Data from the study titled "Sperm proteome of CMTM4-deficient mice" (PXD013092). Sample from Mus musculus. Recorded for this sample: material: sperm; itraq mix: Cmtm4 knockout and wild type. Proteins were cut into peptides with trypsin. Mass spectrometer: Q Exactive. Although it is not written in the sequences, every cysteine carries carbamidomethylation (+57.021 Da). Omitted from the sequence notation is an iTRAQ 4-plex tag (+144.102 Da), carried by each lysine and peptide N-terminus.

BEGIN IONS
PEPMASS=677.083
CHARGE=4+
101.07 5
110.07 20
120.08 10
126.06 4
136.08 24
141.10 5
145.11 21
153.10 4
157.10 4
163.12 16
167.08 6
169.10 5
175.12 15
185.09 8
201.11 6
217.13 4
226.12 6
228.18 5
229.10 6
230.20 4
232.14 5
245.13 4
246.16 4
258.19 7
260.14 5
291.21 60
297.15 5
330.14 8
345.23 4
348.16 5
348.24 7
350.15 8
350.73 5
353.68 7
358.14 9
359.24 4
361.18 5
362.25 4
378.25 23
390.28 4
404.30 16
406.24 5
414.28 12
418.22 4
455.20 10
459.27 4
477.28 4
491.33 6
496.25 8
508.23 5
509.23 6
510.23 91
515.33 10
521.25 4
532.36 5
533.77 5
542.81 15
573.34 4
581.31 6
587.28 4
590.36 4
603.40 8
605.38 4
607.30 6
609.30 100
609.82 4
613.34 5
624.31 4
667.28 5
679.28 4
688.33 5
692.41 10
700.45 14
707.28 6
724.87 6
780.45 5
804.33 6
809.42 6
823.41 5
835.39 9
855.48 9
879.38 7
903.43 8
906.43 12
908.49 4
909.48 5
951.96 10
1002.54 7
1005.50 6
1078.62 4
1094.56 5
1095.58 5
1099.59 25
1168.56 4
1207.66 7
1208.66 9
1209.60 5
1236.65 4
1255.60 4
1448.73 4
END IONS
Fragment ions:
291.21 y1 +K
378.25 y2 +S
491.33 y3 +I
605.38 y4 +N
692.41 y5 +S
855.48 y6 +Y
1002.54 y7 +F
1099.59 y8 +P
1236.65 y9 +H
1448.73 y11 +PD
724.87 y11++
903.43 y14++ +PME
951.96 y15++ +P
232.14 b1 +S
510.23 b3 +YD
609.30 b4 +V
609.82 y9-H2O++
581.31 a4
201.11 int(PM-CO)
217.13 int(PF-CO)
229.10 int(PM)
245.13 int(PF)
350.15 int(PDH)
358.14 int(PME)
455.20 int(PPME)
667.28 int(PPMEPD)
707.28 int(PMEPDH)
110.07 imm(H)
120.08 imm(F)
136.08 imm(Y)
145.11 cleaved tag
Possible peptides:
1) SYDVPPPPMEPDHPFYSNISK, very high
Calculated monoisotopic mass: 2704.3087 Da; Bonds covered: 15 of 20; Protein: Phosphoglycerate mutase 1 (Pgam1, Q9DBJ1)